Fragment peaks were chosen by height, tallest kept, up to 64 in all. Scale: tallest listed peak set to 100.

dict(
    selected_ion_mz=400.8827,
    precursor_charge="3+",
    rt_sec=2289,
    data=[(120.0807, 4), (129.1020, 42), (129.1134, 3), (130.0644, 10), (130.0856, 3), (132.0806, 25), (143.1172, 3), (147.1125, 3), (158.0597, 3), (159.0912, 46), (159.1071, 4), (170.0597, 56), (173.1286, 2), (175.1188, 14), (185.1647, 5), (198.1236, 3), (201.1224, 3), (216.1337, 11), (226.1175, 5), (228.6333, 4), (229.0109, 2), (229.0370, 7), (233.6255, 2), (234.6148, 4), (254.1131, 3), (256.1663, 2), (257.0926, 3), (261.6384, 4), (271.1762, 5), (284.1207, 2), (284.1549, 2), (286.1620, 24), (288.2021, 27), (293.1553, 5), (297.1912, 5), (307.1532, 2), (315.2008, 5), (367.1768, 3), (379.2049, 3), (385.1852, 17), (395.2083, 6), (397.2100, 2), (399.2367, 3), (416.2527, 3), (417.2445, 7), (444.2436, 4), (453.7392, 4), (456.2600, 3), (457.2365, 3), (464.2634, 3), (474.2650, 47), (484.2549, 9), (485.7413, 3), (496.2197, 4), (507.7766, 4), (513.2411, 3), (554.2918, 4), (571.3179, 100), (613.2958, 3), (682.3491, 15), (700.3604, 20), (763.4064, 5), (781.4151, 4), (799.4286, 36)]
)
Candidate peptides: {"WSKVEPGELR": "99%"}
Modified residues: none | Explained intensity: 66% | Backbone bonds with an ion: 9 of 9 | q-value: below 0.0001 | Residues the ladder does not order: none
Peak annotations:
129.1134	imm R
159.0912	imm W
175.1188	y1
198.1236	internal SK-H2O
216.1337	internal SK
228.6333	y4-H2O^2
271.1762	y2-NH3
284.1207	internal EPG
286.1620	y5^2
288.2021	y2
297.1912	internal SKV-H2O
307.1532	b5-NH3^2
315.2008	internal SKV
385.1852	b3-NH3
395.2083	precursor-NH3^3
397.2100	internal PGEL
399.2367	y3-H2O
417.2445	y3
444.2436	internal SKVE
456.2600	y4-H2O
457.2365	y4-NH3
464.2634	y8^2
474.2650	y4
484.2549	b4-NH3
507.7766	y9^2
554.2918	y5-NH3
571.3179	y5
613.2958	b5-NH3
682.3491	y6-H2O
700.3604	y6
781.4151	y7-H2O
799.4286	y7

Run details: Sampled organism(s): Homo sapiens. Sample conditions: material: frontal cortex; clinical group: Alzheimer's disease. Cleaved with trypsin. The instrument in this experiment was Orbitrap Eclipse; ions were fragmented by HCD.